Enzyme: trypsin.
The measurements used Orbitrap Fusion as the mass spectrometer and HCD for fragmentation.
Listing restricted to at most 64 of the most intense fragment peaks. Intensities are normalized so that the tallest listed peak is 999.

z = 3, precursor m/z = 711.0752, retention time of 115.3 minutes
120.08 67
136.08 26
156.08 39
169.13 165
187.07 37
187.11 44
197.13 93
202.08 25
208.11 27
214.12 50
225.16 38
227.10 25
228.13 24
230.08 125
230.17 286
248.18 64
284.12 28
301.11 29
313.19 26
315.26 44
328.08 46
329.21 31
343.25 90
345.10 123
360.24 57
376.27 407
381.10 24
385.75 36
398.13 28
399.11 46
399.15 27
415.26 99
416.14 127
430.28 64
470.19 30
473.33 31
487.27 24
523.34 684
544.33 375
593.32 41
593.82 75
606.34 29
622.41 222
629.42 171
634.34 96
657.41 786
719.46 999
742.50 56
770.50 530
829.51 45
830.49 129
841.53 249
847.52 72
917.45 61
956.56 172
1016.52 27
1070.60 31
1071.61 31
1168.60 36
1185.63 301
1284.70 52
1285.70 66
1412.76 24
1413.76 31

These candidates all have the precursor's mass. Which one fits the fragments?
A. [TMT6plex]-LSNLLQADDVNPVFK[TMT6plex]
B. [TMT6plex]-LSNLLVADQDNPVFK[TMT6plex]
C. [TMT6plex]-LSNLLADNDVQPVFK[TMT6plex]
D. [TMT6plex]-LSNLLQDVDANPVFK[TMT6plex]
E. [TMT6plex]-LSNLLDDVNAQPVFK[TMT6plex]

C, [TMT6plex]-LSNLLADNDVQPVFK[TMT6plex]. Matched ions (b and y): 11 for A, 11 for B, 17 for C, 11 for D and 13 for E.

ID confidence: near certain
Peak annotations: 120.08 Imm-F | 169.13 PV-CO internal | 187.07 AD internal | 197.13 PV internal | 202.08 SN internal | 228.13 NL internal | 230.08 DN internal | 230.17 cleaved tag | 301.11 ADN internal | 315.26 a1 | 343.25 b1 | 345.10 DND internal | 360.24 y4 2+ | 376.27 y1 | 416.14 ADND internal | 430.28 b2 | 523.34 y2 | 544.33 b3 | 622.41 y3 | 629.42 a4 | 657.41 b4 | 719.46 y4 | 742.50 a5 | 770.50 b5 | 830.49 y5-NH3 | 841.53 b6 | 847.52 y5 | 956.56 b7 | 1070.60 b8 | 1071.61 b8 13C | 1168.60 b9-NH3 | 1185.63 b9 | 1284.70 b10 | 1285.70 b10 13C | 1412.76 b11 | 1413.76 b11 13C